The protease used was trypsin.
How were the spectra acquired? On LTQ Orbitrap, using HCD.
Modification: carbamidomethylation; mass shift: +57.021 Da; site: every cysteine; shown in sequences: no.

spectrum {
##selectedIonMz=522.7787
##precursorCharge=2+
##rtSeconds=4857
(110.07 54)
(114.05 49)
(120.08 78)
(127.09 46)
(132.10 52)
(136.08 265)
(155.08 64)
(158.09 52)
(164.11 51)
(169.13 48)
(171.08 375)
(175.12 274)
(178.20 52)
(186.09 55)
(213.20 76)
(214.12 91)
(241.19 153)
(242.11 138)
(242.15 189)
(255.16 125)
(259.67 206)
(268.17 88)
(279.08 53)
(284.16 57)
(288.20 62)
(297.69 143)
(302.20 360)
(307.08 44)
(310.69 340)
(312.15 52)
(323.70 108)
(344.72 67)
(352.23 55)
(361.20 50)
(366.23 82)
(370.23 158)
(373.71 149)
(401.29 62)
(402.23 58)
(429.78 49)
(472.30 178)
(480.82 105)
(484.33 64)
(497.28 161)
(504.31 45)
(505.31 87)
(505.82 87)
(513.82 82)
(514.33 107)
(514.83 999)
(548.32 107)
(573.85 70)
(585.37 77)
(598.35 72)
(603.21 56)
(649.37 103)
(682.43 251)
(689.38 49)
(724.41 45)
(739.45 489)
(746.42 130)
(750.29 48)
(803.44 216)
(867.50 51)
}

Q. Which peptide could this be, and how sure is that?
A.
1. [Acetyl]-AGAGPTM[Oxidation]LLR [99%]

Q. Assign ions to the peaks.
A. [(114.05, "b1"), (158.09, "y1-NH3"), (171.08, "b2"), (175.12, "y1"), (186.09, "GAG internal"), (214.12, "a3"), (242.11, "b3"), (288.20, "y2"), (373.71, "y6²⁺"), (401.29, "y3"), (402.23, "y7²⁺"), (484.33, "y4-CH4SO"), (548.32, "y4"), (585.37, "y5-CH4SO"), (649.37, "y5"), (682.43, "y6-CH4SO"), (739.45, "y7-CH4SO"), (746.42, "y6"), (803.44, "y7"), (867.50, "y9-CH4SO")]

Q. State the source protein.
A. N-alpha-acetyltransferase 38, NatC auxiliary subunit (Naa38, Q9D2U5), residues 2 to 11.

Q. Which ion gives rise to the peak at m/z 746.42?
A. That's y6 at m/z 746.42, in other words the last 6 residues (PTMLLR), charge 1+.